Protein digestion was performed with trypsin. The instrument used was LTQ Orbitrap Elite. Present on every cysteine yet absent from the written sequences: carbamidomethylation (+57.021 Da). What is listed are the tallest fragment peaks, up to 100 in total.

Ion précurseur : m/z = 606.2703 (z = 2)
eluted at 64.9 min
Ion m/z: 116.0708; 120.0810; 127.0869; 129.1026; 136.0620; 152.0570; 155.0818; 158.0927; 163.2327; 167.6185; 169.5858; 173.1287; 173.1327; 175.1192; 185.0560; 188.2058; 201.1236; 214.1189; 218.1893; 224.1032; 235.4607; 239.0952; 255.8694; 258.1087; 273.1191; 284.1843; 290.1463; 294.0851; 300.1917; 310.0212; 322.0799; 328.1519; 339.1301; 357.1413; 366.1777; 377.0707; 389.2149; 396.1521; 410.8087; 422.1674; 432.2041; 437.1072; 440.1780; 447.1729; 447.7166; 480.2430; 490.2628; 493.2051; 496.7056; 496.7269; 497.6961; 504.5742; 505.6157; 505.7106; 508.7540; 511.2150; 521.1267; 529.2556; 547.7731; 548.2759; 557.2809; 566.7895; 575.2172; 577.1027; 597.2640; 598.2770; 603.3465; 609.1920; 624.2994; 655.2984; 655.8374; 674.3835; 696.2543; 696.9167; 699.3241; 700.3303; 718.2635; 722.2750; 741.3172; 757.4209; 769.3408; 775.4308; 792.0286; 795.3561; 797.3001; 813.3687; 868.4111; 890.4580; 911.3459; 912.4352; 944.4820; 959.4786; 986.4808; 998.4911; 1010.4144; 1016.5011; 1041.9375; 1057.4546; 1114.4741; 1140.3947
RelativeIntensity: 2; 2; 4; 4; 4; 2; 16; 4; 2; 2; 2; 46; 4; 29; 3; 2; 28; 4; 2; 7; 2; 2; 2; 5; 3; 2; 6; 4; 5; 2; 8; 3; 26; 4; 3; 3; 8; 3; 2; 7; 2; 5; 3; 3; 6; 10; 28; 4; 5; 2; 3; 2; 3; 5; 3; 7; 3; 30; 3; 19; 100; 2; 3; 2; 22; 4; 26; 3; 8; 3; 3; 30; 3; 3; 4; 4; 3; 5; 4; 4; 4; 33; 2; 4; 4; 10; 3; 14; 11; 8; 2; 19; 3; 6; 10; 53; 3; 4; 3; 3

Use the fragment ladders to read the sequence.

A precursor at m/z 606.2703 with charge 2+ means a neutral mass of 1210.526 Da.

y ladder, read from the C-terminal end, beginning with water plus a proton (19.018):
y1 175.1192: +156.1014 = R
y2 290.1463: +115.0271 = D
y3 389.2149: +99.0686 = V
y4 490.2628: +101.0479 = T
y5 603.3465: +113.0837 = L/I
y6 674.3835: +71.0370 = A
y7 775.4308: +101.0473 = T
y8 890.4580: +115.0272 = D
y9 1057.4546: +166.9966 = S(+79.97)
y10 1114.4741: +57.0195 = G
Subtracting the last y ion from MH+: 97.06 = P

The b ions, taken from the N-terminus, build up from a proton (1.007):
b2 155.0818: +154.0745 = possibly G + P
b3 322.0799: +166.9981 = S(+79.97)
b4 437.1072: +115.0273 = D
b6 609.1920: +172.0848 = possibly A + T
b7 722.2750: +113.0830 = L/I

Sequence matched: PGS(ph)DTALTVDR (theoretical mass 1210.523 Da). Telling L from I takes more than these masses.

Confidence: 0.99
Peak assignments:
  127.09 a2
  155.08 b2
  158.09 y1-NH3
  173.13 internal TV-CO
  175.12 y1
  201.12 internal TV
  224.10 b3-H3PO4
  273.12 y2-NH3
  290.15 y2
  294.09 a3
  322.08 b3
  339.13 b4-H3PO4
  389.21 y3
  437.11 b4
  440.18 b5-H3PO4
  480.24 y9-H3PO4++
  490.26 y4
  508.75 y10-H3PO4++
  511.22 b6-H3PO4
  557.28 p-H3PO4++
  597.26 p-H2O++
  603.35 y5
  609.19 b6
  624.30 b7-H3PO4
  674.38 y6
  722.28 b7
  757.42 y7-H2O
  775.43 y7
  890.46 y8
  959.48 y9-H3PO4
  1016.50 y10-H3PO4
  1057.45 y9
  1114.47 y10